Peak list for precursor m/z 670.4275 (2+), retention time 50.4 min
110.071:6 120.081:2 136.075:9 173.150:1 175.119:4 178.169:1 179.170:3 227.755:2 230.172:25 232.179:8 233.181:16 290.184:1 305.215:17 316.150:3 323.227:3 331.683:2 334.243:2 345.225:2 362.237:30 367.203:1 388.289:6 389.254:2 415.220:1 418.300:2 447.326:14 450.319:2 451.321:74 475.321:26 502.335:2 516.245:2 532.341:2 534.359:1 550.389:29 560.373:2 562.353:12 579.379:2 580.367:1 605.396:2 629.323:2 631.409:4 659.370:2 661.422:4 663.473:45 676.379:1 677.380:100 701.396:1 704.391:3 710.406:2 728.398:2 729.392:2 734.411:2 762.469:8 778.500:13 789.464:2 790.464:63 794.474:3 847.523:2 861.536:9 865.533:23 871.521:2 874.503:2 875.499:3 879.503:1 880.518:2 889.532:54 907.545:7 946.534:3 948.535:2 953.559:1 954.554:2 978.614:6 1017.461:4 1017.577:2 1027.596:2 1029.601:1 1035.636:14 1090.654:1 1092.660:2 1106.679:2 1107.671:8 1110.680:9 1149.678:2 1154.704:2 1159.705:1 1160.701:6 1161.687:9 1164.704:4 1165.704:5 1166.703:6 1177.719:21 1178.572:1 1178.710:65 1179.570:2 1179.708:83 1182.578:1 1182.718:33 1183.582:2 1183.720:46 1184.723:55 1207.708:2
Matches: {"[TMTpro]-IGSVEVK[TMTpro]": 0.60, "[TMTpro]-LGSVEVK[TMTpro]": 0.30}
Annotated peaks, taking the likeliest candidate: 451.321 = y1, 790.464 = b5, 889.532 = b6, 550.389 = y2, 475.321 = b2, 865.533 = y5, 305.215 = tag ion, 447.326 = a2, 778.500 = y4, 562.353 = b3, 861.536 = a6, 762.469 = a5, 661.422 = b4, 316.150 = internal SVE, 847.523 = y5-H2O, 871.521 = b6-H2O, 418.300 = b1, 534.359 = a3, 415.220 = internal SVEV

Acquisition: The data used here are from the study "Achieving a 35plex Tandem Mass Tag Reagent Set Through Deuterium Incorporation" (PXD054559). Species of origin: Homo sapiens. The protease here was trypsin. The spectra were recorded with HCD fragmentation.